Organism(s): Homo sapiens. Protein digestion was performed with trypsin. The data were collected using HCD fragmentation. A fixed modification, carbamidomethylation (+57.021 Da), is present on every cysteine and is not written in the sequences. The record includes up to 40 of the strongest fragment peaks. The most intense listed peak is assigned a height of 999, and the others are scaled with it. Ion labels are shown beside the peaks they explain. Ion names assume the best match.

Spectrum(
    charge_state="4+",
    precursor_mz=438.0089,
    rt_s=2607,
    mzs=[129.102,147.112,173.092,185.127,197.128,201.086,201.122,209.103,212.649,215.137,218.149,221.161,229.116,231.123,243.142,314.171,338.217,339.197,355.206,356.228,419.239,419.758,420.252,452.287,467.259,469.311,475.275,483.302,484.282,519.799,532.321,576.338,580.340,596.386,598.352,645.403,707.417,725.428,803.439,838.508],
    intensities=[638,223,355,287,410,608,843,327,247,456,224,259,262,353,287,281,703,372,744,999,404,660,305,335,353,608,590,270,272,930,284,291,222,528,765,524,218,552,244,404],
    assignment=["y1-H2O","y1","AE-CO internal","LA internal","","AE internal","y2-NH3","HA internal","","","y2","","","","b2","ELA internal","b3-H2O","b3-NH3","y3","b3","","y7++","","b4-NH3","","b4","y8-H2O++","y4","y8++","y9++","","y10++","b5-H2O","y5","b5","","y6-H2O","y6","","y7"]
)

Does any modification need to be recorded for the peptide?
No, there is none to report.

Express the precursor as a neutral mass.
1748.006 Da, calculated as (m/z − 1.00728) × 4.

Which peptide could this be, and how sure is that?
KNLIELAELELKHAK
Confidence: secure, 99%

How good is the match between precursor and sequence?
Expected m/z 438.0122; deviation -7.5 ppm.